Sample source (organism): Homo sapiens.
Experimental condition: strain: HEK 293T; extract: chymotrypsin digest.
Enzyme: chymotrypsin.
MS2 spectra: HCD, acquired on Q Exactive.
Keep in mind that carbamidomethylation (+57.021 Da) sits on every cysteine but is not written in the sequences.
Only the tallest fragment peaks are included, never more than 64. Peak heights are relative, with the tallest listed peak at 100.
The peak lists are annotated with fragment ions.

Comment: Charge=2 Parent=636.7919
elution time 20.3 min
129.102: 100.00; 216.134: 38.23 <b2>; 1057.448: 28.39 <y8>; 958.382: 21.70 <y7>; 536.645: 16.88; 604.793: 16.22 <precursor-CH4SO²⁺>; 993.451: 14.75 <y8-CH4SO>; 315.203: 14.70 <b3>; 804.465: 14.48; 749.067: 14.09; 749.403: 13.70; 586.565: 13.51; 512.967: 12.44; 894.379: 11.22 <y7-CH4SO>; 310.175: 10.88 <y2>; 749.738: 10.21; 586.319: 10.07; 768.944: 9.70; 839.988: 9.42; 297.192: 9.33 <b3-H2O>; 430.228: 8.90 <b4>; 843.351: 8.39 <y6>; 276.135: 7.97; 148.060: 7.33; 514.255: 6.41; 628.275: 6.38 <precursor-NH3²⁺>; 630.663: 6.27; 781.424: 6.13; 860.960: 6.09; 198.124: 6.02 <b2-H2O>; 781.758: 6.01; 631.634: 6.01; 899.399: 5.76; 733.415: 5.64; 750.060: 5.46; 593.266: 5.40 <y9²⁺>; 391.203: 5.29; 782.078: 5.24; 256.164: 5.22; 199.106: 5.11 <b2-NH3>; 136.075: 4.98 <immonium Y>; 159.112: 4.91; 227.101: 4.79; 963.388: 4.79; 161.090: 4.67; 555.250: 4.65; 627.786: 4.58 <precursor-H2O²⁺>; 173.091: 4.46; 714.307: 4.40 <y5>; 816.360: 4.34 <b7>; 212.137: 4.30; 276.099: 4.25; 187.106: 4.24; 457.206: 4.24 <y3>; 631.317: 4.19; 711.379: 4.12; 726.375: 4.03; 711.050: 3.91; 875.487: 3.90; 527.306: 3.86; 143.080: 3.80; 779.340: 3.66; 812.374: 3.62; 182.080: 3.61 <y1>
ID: SKVDEEQM(+15.99)KY
Conf.: high, 99%
Mods: oxidation on M8
Formula: C53H85N13O21S
Protein match: X-ray repair cross-complementing protein 5 (XRCC5, P13010)
Taxon: Homo sapiens
Measured neutral mass: 1271.569 Da
Order not shown by the fragments: E6-Q7